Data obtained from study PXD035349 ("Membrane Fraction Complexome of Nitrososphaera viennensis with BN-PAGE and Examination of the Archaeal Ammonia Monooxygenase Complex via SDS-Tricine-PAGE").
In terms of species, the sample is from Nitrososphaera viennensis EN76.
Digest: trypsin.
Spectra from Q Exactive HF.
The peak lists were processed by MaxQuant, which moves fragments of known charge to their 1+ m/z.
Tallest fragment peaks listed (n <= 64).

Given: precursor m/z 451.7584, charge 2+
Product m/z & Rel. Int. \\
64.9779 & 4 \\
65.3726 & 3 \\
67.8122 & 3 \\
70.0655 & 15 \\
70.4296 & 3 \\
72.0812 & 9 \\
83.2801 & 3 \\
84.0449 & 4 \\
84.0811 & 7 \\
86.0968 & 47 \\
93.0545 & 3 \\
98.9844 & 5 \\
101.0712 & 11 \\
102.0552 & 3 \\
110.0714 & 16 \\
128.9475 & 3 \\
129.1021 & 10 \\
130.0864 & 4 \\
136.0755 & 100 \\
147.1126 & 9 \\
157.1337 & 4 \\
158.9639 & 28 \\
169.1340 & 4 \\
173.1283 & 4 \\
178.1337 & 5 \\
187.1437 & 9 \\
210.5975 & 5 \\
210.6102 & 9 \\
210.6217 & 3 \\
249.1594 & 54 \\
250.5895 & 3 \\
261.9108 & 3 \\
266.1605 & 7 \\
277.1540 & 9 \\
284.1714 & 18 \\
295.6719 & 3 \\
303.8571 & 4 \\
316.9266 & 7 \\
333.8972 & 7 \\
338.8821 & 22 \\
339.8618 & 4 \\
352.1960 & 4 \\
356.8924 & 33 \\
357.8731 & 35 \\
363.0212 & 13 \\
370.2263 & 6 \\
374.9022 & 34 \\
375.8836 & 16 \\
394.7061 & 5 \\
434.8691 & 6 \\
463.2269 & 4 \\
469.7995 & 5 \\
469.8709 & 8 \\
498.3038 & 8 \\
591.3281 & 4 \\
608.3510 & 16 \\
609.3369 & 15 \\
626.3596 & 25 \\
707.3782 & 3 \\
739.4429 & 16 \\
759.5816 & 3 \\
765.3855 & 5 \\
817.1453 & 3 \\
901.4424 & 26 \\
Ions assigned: 147.1126: y1 +K; 284.1714: y2 +H; 498.3038: y4 +TL; 626.3596: y5 +Q; 739.4429: y6 +L; 370.2263: y6++; 277.1540: b2 +YL; 129.1021: y1-H2O; 130.0864: y1-NH3; 266.1605: y2-H2O; 608.3510: y5-H2O; 609.3369: y5-NH3; 249.1594: a2; 352.1960: int(TLH); 84.0449: immonium Q-NH3; 84.0811: immonium K-NH3; 86.0968: immonium L/I; 101.0712: immonium Q; 110.0714: immonium H; 136.0755: immonium Y
Rank 1: YLQTLHK
Confidence: 99%
Formula: C42H67N11O11 | Precursor mass error: +0.1 ppm | Intensity explained: 50% | Backbone bonds with an ion: 5 of 6 | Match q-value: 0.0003 | Organism: Nitrososphaera viennensis | Observed mass: 901.502 Da | Stretches of unproven order: T4-L5